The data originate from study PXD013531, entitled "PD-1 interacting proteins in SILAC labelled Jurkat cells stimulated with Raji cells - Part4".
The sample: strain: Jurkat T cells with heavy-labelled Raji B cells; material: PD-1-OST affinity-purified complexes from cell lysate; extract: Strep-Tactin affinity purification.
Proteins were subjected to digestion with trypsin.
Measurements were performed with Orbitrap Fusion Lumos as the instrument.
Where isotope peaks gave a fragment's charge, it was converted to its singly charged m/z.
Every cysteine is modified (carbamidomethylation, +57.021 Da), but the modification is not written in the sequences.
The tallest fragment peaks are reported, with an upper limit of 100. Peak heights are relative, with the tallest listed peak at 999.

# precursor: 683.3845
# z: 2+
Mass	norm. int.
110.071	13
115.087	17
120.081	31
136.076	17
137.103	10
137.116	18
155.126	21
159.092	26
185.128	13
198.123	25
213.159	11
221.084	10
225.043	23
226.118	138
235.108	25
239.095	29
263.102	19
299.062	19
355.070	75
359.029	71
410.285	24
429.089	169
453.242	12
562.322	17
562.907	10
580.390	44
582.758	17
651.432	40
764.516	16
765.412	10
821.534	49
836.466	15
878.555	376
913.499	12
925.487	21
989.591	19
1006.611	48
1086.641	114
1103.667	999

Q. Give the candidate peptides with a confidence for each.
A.
#1 FDPQGGLAGIAAIK[+8.0142], 0.99

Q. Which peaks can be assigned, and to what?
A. 120.081 immonium F; 137.116 y1-H2O; 155.126 y1; 185.128 LA internal; 198.123 PQ-CO internal; 226.118 PQ internal; 235.108 a2; 263.102 b2; 410.285 y4; 453.242 PQGGL internal; 580.390 y6; 651.432 y7; 764.516 y8; 821.534 y9; 878.555 y10; 989.591 y11-NH3; 1006.611 y11; 1086.641 y12-NH3; 1103.667 y12

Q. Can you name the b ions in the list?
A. b2.

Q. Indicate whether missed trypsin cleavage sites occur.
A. No site was missed.

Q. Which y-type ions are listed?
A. y1, y4, y6, y7, y8, y9, y10, y11 and y12.